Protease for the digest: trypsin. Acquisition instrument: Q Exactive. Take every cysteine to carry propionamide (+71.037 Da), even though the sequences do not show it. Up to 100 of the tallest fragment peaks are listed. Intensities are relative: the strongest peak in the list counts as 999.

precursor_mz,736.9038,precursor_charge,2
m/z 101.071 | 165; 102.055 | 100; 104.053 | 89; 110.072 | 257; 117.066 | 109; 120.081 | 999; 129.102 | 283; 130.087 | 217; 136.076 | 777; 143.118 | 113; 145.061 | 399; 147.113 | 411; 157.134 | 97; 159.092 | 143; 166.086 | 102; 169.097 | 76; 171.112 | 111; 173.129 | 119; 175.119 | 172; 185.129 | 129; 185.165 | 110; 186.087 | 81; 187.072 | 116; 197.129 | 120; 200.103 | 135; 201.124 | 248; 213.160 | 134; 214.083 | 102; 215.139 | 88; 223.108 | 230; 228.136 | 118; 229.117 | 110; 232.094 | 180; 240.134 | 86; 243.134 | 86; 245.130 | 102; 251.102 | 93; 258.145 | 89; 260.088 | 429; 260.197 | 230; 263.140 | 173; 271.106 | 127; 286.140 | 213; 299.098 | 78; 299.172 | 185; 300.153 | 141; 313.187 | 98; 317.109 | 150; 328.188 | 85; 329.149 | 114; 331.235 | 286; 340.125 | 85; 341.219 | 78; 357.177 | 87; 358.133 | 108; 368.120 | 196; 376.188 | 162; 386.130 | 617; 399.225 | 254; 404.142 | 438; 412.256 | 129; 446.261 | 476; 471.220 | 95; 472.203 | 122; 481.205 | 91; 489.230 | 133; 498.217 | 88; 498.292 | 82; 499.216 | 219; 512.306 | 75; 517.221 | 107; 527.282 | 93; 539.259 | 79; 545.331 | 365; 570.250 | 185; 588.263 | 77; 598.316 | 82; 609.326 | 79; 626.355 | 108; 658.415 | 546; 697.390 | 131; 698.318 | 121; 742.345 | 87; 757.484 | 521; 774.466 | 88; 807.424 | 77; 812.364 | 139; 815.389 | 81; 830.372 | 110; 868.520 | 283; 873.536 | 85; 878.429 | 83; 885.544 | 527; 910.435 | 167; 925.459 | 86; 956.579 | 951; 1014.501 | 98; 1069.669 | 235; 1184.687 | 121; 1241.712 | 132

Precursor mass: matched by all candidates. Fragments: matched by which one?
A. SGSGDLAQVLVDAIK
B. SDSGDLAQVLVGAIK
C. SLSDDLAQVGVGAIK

A
Matches among the b and y ions: 18 for A, 3 for B and 5 for C.

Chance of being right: 0.99
Fragment annotation: imm. Q (101.071); a(2)+ (117.066); y(1)-H2O+ (129.102); y(1)-NH3+ (130.087); b(2)+ (145.061); y(1)+ (147.113); internal LA-CO (157.134); internal LA (185.129); internal VL-CO (185.165); internal DA (187.072); internal AQ (200.103); internal DL-CO (201.124); internal VL (213.160); b(3)-H2O+ (214.083); internal QV (228.136); internal DL (229.117); b(3)+ (232.094); internal SGD (260.088); y(2)+ (260.197); b(4)-H2O+ (271.106); internal GDL (286.140); internal AQV (299.172); internal LAQ (313.187); internal GSGD (317.109); internal LVD (328.188); y(3)+ (331.235); internal QVL (341.219); internal GDLA (357.177); b(5)-H2O+ (386.130); internal LVDA (399.225); b(5)+ (404.142); internal LAQV (412.256); y(4)+ (446.261); a(6)+ (489.230); b(6)-H2O+ (499.216); b(6)+ (517.221); y(5)+ (545.331); b(7)-H2O+ (570.250); b(7)+ (588.263); y(6)+ (658.415); b(8)-H2O+ (698.318); y(7)+ (757.484); b(9)+ (815.389); y(8)-NH3+ (868.520); y(8)+ (885.544); y(9)+ (956.579); y(10)+ (1069.669); y(11)+ (1184.687); y(12)+ (1241.712)